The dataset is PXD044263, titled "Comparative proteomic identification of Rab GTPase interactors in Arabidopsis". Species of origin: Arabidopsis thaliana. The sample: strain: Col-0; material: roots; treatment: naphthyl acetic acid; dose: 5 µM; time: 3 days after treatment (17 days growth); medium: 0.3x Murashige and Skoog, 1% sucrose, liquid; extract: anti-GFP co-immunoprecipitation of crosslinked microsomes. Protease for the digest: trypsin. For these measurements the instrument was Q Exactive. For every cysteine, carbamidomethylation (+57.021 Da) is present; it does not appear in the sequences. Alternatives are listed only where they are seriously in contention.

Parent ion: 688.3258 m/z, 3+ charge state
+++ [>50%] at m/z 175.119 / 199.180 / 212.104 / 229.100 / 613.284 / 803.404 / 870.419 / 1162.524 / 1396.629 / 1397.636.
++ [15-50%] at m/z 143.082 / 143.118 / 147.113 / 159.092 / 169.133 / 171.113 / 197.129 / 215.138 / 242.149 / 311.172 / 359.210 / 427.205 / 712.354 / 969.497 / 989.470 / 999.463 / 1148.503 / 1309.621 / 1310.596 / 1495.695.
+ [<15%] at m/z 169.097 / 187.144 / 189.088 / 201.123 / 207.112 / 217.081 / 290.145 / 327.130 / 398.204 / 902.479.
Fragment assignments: 175.119: y1 +R, 290.145: y2 +D, 427.205: y3 +H, 613.284: y4 +W, 712.354: y5 +V, 870.419: y7 +GT, 999.463: y8 +E, 1162.524: y9 +Y, 1396.629: y11 +SF, 1495.695: y12 +V, 143.082: b2 +AA, 242.149: b3 +V, 398.204: y6-H2O++, 143.118: int. AV-CO, 171.113: int. AV, 201.123: int. TV, 212.104: int. PN, 311.172: int. PNV, 327.130: int. DPN, 159.092: imm(W), 1397.636: y11 iso1
Suggested sequence: AAVDPNVSFYEGTVWHDR
Probability: 99%
Modifications: none; Formula: C93H131N25O29; Theoretical neutral mass: 2061.9545 Da; Intensity explained: 63%; Bond coverage: 12 of 17; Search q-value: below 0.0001; Measured neutral mass: 2061.956 Da